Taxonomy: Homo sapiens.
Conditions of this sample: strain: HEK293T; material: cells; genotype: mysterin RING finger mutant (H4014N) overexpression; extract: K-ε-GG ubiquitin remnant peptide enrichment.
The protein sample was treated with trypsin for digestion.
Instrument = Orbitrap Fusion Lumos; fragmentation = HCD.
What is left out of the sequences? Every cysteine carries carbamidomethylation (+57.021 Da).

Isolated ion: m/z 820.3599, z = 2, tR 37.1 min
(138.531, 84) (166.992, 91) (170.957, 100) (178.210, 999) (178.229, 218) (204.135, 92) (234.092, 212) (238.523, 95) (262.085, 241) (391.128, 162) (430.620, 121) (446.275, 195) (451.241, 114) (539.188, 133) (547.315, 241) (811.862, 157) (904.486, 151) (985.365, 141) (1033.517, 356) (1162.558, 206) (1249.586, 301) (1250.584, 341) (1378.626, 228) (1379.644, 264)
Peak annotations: y2 (204.14), y3 (446.28), y4 (547.32), y7 (904.49), y8 (1033.52), y9 (1162.56), y10 (1249.59), y11 (1378.63), b2 (262.09), b3 (391.13), a2 (234.09), y10 iso1 (1250.58)
Peptide: CTESEEEEVTK[+114.0429]GK
ID confidence: very high, 98%
Monoisotopic mass: 1638.7043 Da | Precursor error: +0.6 ppm | Share of listed intensity explained: 52% | Backbone bonds with an ion: 8 of 12 | Species: Homo sapiens | Residues the ladder does not order: C1-T2, E7-V9, G12-K13